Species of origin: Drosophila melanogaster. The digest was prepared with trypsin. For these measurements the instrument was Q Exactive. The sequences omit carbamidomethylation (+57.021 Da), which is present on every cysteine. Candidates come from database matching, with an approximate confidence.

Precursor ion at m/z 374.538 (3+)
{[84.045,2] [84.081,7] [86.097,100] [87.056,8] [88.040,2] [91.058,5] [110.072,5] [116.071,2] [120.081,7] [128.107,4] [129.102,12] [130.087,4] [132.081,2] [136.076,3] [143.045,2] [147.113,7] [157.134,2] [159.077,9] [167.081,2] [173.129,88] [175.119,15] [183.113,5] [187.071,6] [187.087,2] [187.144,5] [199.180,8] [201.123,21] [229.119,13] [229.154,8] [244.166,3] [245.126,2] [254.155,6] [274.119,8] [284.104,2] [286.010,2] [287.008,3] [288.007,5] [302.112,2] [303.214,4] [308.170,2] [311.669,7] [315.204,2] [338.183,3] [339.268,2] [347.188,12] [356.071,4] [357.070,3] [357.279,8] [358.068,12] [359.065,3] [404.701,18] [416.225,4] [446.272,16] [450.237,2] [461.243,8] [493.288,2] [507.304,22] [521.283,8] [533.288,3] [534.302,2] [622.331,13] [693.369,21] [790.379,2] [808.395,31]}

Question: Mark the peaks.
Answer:
m/z 175.119: y1 +R
m/z 303.214: y2 +K
m/z 507.304: y4 +GF
m/z 254.155: y4++
m/z 622.331: y5 +D
m/z 311.669: y5++
m/z 693.369: y6 +A
m/z 347.188: y6++
m/z 808.395: y7 +D
m/z 404.701: y7++
m/z 461.243: y8++ +I
m/z 201.123: b2 +SL
m/z 338.183: y6-H2O++
m/z 790.379: y7-H2O
m/z 183.113: b2-H2O
m/z 173.129: a2
m/z 159.077: internal DA-CO
m/z 187.071: internal DA
m/z 229.119: internal ID
m/z 84.081: immonium K-NH3
m/z 86.097: immonium L/I
m/z 88.040: immonium D
m/z 120.081: immonium F

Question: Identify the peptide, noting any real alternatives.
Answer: SLIDADGFKR
Assignment confidence: 0.99
Competing matches: -

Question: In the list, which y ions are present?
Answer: y1, y2, y4, y5, y6, y7 and y8.

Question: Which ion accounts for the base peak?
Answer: Peak at m/z 86.097, assigned immonium L/I: the immonium ion of leucine or isoleucine.

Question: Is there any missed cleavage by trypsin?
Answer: 1 missed: after K9.